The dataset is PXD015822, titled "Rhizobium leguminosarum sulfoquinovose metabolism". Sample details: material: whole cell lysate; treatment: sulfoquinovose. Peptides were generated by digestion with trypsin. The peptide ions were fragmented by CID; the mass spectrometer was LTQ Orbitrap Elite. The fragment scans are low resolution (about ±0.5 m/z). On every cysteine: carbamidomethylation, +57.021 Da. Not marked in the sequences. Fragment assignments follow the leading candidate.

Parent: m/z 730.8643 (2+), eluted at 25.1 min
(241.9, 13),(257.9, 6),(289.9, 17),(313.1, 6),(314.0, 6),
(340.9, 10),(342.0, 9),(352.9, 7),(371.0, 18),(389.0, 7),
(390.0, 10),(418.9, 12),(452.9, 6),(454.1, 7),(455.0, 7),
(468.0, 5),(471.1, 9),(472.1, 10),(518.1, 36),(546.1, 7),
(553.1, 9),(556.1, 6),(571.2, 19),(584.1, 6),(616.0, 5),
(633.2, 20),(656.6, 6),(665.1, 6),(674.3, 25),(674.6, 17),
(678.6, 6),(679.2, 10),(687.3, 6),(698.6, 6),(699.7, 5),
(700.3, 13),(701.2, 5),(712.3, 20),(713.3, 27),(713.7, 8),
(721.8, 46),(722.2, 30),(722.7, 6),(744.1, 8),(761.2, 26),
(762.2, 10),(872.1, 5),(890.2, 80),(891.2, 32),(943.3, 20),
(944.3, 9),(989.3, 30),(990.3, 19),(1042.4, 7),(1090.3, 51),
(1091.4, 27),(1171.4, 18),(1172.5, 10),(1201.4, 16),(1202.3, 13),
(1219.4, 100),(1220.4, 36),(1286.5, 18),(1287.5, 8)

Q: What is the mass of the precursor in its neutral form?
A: Taking the proton mass 1.00728 off the m/z and then multiplying by 2 gives 1459.714 Da.

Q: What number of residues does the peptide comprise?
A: Residues: 12.

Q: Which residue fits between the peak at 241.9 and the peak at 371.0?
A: For a gap of 129.1, the match is glutamate (E), with residue mass 129.0.

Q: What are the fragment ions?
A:
y2: 289.9
y3: 418.9
y4: 518.1
y5: 633.2
y6: 761.2
y7: 890.2
y8: 989.3
y9: 1090.3
y9++: 546.1
y10: 1219.4
y11++: 674.3
b2: 241.9
b3: 371.0
b4: 472.1
b5: 571.2
b6: 700.3
b8: 943.3
b9: 1042.4
b10: 1171.4
b11: 1286.5
y5-NH3: 616.0
y6-NH3: 744.1
y7-H2O: 872.1
y10-H2O: 1201.4
b3-H2O: 352.9
b4-H2O: 454.1
b4-NH3: 455.0
b5-H2O: 553.1
p-H2O++: 721.8
b6 13C: 701.2
y6 13C: 762.2
y7 13C: 891.2
b8 13C: 944.3
y8 13C: 990.3
y9 13C: 1091.4
b10 13C: 1172.5
y10 13C: 1220.4
b11 13C: 1287.5

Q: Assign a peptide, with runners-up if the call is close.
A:
1. LKETVEQDVEDR | confident

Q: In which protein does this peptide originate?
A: Polysaccharide export outer membrane protein (GGE66_005960, A0A7X0DY28, Rhizobium leguminosarum), residues 170 to 181; it is shared, with other genes numbering 18.

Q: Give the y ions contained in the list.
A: y2, y3, y4, y5, y6, y7, y8, y9, y10 and y11.

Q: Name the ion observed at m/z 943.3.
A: Peak at m/z 943.3, assigned b8: the first 8 residues (LKETVEQD), charge 1+.

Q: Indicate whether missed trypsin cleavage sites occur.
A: 1, located after K2.